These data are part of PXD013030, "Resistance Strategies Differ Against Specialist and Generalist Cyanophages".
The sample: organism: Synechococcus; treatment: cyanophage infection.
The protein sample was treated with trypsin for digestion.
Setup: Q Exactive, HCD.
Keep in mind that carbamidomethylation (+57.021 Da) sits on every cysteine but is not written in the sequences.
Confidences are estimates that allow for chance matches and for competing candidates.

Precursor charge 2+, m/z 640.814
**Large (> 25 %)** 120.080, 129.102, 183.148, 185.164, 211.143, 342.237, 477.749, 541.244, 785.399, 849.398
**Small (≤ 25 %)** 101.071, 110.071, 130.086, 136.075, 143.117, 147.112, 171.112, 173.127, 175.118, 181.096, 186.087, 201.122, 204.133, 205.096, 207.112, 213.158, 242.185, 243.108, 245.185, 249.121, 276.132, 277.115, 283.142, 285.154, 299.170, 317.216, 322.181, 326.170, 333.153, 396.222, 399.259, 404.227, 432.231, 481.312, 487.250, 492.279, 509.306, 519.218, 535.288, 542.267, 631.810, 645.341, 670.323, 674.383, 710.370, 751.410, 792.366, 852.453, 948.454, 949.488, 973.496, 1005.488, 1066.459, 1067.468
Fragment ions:
| m/z | ion |
|---|---|
| 175.118 | y(1) +R |
| 432.231 | y(3) +AW |
| 645.341 | y(5) +NV |
| 1005.488 | y(9) |
| 205.096 | b(2) +FG |
| 276.132 | b(3) +A |
| 333.153 | b(4) +G |
| 785.399 | y(7)-CH4SO |
| 631.810 | precursor-H2O++ |
| 120.080 | imm F |
Candidate sequences:
* FGAGVGM[+15.9949]NVAWR [probable, 95%]
Modified residues: oxidation on M7 | Intensity explained: 17% | Backbone bonds with an ion: 6 of 11 | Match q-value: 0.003 | Measured neutral mass: 1279.613 Da | Residues the ladder does not order: F1-G2, V5-M7, N8-V9, A10-W11